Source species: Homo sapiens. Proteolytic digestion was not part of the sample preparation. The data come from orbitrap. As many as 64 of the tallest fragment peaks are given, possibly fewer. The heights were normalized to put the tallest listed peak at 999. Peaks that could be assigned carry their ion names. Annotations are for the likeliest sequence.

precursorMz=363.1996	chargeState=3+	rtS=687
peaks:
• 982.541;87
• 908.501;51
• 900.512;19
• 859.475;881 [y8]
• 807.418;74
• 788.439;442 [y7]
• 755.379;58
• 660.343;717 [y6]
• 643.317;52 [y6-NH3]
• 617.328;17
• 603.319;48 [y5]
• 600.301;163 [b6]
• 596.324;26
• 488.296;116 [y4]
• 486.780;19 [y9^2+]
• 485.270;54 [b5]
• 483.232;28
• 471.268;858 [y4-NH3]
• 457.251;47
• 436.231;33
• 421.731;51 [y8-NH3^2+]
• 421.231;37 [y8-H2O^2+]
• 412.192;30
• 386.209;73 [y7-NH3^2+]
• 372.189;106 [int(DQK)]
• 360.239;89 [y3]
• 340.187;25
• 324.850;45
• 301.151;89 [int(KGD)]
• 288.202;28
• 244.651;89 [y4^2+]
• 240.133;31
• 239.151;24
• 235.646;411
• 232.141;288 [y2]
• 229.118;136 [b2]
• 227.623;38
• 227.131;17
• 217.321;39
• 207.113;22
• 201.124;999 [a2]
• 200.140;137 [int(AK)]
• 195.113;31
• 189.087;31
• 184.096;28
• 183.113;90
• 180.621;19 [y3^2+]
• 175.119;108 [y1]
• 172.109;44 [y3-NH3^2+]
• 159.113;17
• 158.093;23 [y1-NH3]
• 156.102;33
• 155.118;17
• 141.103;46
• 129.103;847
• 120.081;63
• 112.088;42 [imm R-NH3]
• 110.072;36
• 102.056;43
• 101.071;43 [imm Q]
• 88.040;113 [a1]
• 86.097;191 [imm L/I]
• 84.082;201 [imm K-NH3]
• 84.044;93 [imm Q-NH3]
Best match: DLAKGDQKGR (99%)
PTMs: none; Molecular formula: C44H78N16O16; Precursor error: -1.1 ppm; Cleavages seen: 9 of 9; Residues the ladder does not order: none